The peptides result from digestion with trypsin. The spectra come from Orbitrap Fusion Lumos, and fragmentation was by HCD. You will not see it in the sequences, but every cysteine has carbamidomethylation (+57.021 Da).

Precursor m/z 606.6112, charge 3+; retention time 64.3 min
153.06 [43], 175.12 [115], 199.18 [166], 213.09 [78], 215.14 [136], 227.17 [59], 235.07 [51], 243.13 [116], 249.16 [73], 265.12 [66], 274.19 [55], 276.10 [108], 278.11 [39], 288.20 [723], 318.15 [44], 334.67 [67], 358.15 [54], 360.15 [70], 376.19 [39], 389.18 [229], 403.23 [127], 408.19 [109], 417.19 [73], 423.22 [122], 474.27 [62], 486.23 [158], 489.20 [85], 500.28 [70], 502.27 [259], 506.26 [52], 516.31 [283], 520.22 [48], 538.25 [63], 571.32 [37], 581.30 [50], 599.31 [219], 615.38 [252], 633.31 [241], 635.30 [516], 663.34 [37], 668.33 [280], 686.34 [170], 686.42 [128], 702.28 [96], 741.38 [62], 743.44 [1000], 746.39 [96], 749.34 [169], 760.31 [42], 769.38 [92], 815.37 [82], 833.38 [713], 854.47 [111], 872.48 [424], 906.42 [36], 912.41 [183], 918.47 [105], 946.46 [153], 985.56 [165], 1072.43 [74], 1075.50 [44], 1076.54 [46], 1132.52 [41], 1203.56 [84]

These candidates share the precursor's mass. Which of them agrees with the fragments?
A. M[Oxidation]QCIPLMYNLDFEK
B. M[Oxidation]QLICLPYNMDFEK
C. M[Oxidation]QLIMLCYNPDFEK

M[Oxidation]QLIMLCYNPDFEK (C).

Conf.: 99%
Ion assignments: y3 423.22 | y4 538.25 | y5 635.30 | y5++ 318.15 | y6 749.34 | y7 912.41 | y8 1072.43 | b2 276.10 | b3 389.18 | b4 502.27 | b5 633.31 | b6 746.39 | b7 906.42 | a4 474.27 | internal-PDF 360.15 | internal-PDFE 489.20